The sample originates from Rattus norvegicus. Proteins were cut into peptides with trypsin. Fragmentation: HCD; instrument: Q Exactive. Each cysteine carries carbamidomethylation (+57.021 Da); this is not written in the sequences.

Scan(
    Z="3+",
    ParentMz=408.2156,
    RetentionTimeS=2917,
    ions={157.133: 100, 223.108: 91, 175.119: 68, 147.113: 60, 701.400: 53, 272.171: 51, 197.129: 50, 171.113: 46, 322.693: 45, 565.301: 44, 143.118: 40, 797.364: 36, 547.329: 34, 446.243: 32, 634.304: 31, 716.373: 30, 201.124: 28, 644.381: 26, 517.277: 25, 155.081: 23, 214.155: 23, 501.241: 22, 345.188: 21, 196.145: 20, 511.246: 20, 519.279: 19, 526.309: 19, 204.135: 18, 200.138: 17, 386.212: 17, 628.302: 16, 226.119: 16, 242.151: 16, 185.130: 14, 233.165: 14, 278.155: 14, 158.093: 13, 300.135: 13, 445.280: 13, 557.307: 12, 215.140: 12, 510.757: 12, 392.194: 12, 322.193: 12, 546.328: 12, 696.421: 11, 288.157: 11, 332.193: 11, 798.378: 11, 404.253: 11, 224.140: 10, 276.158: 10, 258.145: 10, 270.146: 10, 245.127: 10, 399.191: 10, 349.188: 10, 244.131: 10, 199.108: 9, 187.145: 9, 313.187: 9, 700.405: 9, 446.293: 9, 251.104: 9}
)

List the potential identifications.
1. AIQLYDDKEK (0.99)

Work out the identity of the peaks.
* 147.113 = y1
* 157.133 = a2
* 185.130 = b2
* 258.145 = y2-18
* 276.158 = y2
* 313.187 = b3
* 399.191 = y6^2
* 404.253 = y3
* 510.757 = y8-18^2
* 511.246 = y8-17^2
* 519.279 = y4
* 634.304 = y5
* 797.364 = y6
Looks chimeric with: LGPTLQGK (2+, m/z 407.24): b2 171.113, y2 204.135, y3 332.193, y4 445.280, y5 546.328, y7 700.405